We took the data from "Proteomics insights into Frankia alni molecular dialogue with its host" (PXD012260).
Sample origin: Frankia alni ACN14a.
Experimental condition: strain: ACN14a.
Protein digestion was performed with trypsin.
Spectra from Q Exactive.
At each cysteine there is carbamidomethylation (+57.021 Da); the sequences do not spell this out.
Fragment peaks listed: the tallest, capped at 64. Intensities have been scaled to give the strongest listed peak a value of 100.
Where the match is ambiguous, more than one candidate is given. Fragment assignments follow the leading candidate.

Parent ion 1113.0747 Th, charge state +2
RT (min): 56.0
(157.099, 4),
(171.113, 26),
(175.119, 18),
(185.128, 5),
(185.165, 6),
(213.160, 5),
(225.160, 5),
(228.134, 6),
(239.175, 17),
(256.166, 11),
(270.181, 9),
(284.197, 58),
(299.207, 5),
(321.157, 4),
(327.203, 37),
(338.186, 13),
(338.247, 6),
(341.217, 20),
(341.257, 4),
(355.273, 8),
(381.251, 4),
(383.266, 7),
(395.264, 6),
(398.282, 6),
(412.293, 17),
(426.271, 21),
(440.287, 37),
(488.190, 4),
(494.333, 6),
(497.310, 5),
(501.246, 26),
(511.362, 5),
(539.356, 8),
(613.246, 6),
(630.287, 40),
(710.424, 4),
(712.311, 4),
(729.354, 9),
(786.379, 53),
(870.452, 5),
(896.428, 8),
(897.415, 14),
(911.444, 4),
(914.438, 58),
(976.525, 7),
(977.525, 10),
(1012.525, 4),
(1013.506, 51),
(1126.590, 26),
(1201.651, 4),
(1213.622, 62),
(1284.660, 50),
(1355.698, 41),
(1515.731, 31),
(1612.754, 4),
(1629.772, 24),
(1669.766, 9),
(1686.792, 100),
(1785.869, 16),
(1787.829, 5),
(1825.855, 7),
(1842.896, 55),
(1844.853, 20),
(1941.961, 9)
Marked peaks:
ion	m/z
y1	175.12
y2	338.19
y3	501.25
y4	630.29
y5	729.35
y6	786.38
y7	914.44
y8	1013.51
y9	1126.59
y10	1213.62
y11	1284.66
y12	1355.70
y13	1515.73
y14	1629.77
y15	1686.79
y16	1785.87
y17	1842.90
y18	1941.96
b2	171.11
b3	284.20
b4	383.27
b5	440.29
b6	539.36
b8	710.42
b9	870.45
b11	1012.53
y2-NH3	321.16
y7-H2O	896.43
y7-NH3	897.42
y14-NH3	1612.75
y15-NH3	1669.77
y17-NH3	1825.86
a4	355.27
a5	412.29
a6	511.36
int AI	185.13
int IV-CO	185.17
int IV	213.16
int VQ	228.13
int VGV	256.17
int IVG	270.18
int LVQ	341.22
Ranked matches:
- VAIVGVGNCAASLVQGVEYYR, probability 0.99
Mass error: +1.7 ppm
Explained intensity: 84%
Backbone bonds with an ion: 19 of 20
Protein: 1L-myo-inositol-1-phosphate synthase (FRAAL6860, Q0RAQ7)
Residues: 6-26
Species: Frankia alni
Measured neutral mass: 2224.135 Da